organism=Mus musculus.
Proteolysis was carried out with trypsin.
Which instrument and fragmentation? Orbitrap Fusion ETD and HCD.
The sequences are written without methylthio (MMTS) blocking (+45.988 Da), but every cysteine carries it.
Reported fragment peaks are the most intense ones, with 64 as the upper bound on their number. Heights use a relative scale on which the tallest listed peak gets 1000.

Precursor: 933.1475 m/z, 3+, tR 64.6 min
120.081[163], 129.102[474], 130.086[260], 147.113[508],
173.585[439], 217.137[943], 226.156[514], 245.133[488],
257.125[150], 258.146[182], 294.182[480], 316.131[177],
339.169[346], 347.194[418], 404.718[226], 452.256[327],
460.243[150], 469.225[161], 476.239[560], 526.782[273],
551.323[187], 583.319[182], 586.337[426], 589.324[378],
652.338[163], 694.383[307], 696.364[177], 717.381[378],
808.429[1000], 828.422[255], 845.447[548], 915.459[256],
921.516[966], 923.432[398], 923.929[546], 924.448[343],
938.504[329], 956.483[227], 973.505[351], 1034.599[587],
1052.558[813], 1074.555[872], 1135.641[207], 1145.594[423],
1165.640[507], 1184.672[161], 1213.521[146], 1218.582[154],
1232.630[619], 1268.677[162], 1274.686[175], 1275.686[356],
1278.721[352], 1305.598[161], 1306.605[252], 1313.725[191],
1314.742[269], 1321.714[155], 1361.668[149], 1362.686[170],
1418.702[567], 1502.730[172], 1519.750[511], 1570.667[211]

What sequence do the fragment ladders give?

From precursor m/z 933.1475 and charge 3+, the neutral mass comes to 2796.421 Da.

y series (read from the C-terminus; start 19.018, water plus a proton):
y1 147.113: +128.095 = K
y3 347.194: +200.081 = a gap that could be A + E
y4 476.239: +129.045 = E
y5 589.324: +113.085 = L/I
y6 717.381: +128.057 = Q
y7 845.447: +128.066 = Q
y8 973.505: +128.058 = Q
y9 1074.555: +101.050 = T
y10 1145.594: +71.039 = A
y11 1232.630: +87.036 = S
y12 1361.668: +129.038 = E
y13 1418.702: +57.034 = G
y14 1519.750: +101.048 = T
Last y -> MH+ (whole peptide): 1277.68 = a gap of unknown composition

b ions: N-terminus first, starting mass one proton (1.007):
b2 245.133: +244.126 = a gap that could be F + P, or L/I + M
b ion 938.504: +693.371 = a gap of unknown composition
b ion 1052.558: +114.054 = N
b ion 1165.640: +113.082 = L/I
b ion 1278.721: +113.081 = L/I

Result: [244.126][693.371]NLLTGESATQQQLE[200.081]K, incomplete where a mass is shown. I and L are not distinguished.

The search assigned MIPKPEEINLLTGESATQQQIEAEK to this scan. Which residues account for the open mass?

The gap of 244.126 is MI, calculated 244.125.
The gap of 693.371 is PKPEEI, calculated 693.370.
The gap of 200.081 is AE, calculated 200.080.
Calculated mass 2796.422 Da; observed 2796.421 Da.

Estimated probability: 0.99
Identified fragments:
y1	147.113
y3	347.194
y4	476.239
y5	589.324
y6	717.381
y7	845.447
y8	973.505
y9	1074.555
y10	1145.594
y11	1232.630
y12	1361.668
y13	1418.702
y14	1519.750
b2	245.133
b8	938.504
b9	1052.558
b9^2	526.782
b10	1165.640
b10^2	583.319
b11	1278.721
y1-H2O	129.102
y1-NH3	130.086
y2-H2O	258.146
y7-NH3	828.422
y8-NH3	956.483
y14-NH3	1502.730
y23-NH3^2	1268.677
a2	217.137
int(PK)	226.156
int(QQ)	257.125
int(PKPE)	452.256
int(PKPEEI)	694.383
int(PEEINL)	696.364